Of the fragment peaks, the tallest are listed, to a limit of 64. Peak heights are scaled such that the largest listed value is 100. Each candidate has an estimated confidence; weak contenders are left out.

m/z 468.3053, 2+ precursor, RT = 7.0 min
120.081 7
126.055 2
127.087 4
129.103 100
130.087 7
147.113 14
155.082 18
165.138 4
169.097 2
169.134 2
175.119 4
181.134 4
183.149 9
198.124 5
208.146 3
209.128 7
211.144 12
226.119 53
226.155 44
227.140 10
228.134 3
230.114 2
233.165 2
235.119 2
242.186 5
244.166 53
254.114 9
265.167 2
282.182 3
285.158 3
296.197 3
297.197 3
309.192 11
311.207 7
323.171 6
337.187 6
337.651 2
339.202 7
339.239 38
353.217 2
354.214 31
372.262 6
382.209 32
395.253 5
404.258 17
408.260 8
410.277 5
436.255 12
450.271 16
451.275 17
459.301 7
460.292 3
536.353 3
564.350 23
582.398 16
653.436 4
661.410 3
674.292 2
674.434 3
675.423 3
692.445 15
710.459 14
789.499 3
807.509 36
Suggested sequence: KPGAPLKPK - very strong
Modifications: none
Monoisotopic mass: 934.5964 Da
Mass error: -0.4 ppm
Organism: Homo sapiens
Measured neutral mass: 934.596 Da
Order taken from the database: P5-L6
Annotation:
127.087  int. PG-CO
129.103  y1-H2O+
130.087  y1-NH3+
147.113  y1+
155.082  int. PG
169.097  b4-NH3++
183.149  int. PL-CO
208.146  b2-H2O+
209.128  b2-NH3+
211.144  int. PL
226.119  int. PGA
226.155  b2+
227.140  y2-NH3+
242.186  int. LK
244.166  y2+
265.167  b3-H2O+
282.182  int. APL
323.171  int. PGAP
337.187  b4-NH3+
339.202  int. GAPL
339.239  int. PLK
354.214  b4+
372.262  y3+
395.253  b8++
404.258  y8++
410.277  int. APLK
436.255  int. PGAPL
459.301  p-H2O++
536.353  a6+
564.350  b6+
582.398  y5+
653.436  y6+
674.434  b7-H2O+
675.423  b7-NH3+
692.445  b7+
710.459  y7+
789.499  b8+
807.509  y8+

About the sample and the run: Derived from Homo sapiens. Conditions of this sample: strain: Panc-1; material: pancreatic ductal adenocarcinoma cells; treatment: pull-down with bait Flag-PAI-1; extract: anti-Flag immunoprecipitate. Enzyme used for proteolysis: trypsin. How were the spectra acquired? On Q Exactive Plus, using HCD.